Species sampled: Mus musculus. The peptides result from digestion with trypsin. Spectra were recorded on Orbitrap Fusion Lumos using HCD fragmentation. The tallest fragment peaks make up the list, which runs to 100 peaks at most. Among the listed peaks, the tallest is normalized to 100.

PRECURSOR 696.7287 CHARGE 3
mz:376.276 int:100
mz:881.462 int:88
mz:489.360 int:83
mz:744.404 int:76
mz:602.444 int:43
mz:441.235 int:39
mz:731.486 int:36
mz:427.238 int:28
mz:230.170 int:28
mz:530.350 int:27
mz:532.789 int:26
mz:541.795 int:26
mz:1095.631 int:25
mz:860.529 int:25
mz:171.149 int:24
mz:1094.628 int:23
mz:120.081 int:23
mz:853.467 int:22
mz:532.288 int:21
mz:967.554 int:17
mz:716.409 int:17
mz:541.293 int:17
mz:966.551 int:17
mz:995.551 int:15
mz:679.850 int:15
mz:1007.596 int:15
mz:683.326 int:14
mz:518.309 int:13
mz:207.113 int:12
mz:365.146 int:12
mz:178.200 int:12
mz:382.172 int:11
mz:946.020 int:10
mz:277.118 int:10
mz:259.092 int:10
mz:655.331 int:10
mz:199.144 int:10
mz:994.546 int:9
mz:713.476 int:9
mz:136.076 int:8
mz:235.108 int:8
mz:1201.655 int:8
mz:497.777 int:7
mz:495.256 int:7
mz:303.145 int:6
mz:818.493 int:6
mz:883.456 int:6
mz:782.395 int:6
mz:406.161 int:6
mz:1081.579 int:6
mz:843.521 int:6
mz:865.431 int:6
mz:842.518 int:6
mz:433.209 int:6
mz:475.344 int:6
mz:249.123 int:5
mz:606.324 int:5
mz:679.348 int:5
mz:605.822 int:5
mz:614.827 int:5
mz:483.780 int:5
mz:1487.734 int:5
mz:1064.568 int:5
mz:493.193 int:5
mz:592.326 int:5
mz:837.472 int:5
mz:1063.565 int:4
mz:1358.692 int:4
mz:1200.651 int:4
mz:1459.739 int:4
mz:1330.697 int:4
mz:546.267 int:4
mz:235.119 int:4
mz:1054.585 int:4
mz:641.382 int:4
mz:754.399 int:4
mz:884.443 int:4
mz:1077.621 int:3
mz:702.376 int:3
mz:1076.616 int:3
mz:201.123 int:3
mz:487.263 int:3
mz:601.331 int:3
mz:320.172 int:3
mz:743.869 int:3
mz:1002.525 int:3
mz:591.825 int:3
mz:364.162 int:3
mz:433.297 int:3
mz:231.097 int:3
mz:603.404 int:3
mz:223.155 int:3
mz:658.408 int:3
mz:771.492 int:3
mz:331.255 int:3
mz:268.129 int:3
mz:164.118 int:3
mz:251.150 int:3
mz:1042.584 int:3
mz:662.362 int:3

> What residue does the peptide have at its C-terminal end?
K, that is, lysine.

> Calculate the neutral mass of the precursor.
Take the m/z, subtract 1.00728, multiply what remains by 3, and you get 2087.164 Da.

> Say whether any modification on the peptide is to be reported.
Modified: yes (a TMT 6/10/11-plex tag on K15).

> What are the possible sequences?
VVYRPEHISFEELLK[+229.1629] - near certain, 99%

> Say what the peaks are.
Imm-F 120.081, Imm-Y 136.076, a2 171.149, b2 199.144, int IS 201.123, int SF-CO 207.113, int HI-CO 223.155, tag ion 230.170, int EE-CO 231.097, int SF 235.108, int FE-CO 249.123, int HI 251.150, int EE 259.092, int FE 277.118, int YR 320.172, int PEH 364.162, y1 376.276, int FEE 406.161, b7^2 441.235, y2 489.360, int SFEE 493.193, b8^2 497.777, b4 518.309, b9-H2O^2 532.288, b9-H2O^2 isotope 532.789, b9^2 541.293, int YRPE 546.267, y3 602.444, b10-H2O^2 605.822, b10-H2O^2 isotope 606.324, b10^2 614.827, b11^2 679.348, y4-H2O 713.476, a6 716.409, y4 731.486, b12^2 743.869, b6 744.404, y5-H2O 842.518, y5-H2O isotope 843.521, a7 853.467, y5 860.529, b7 881.462, a8 966.551, a8 isotope 967.554, b8 994.546, y6 1007.596, b9-H2O 1063.565, b9-H2O isotope 1064.568, y7-H2O 1076.616, y7-H2O isotope 1077.621, b9 1081.579, y7 1094.628, y7 isotope 1095.631